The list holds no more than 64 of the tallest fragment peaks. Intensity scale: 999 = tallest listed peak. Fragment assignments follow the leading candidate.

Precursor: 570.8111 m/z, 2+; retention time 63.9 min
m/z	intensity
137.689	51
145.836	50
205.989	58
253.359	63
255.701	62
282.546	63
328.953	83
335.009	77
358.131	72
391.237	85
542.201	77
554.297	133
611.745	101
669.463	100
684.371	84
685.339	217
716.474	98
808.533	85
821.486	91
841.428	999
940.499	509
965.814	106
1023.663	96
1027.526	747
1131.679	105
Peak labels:
391.237  y3 +MLK
554.297  y4 +Y
685.339  y5 +M
841.428  y7 +GV
940.499  y8 +V
1027.526  y9 +S
Peptide call: ISVGVMYMLK (99%)
PTMs: none
Precursor error: -0.5 ppm
Intensity explained: 64%
Source protein: DNA-directed RNA polymerase subunit beta (rpoB, Q932F8)
Taxon: Staphylococcus aureus
Precursor neutral mass: 1139.608 Da

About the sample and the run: The specimen is from Staphylococcus aureus. Experimental condition: extract: insoluble protein fraction, trypsin digest. Digested with trypsin. The instrument used was Q Exactive.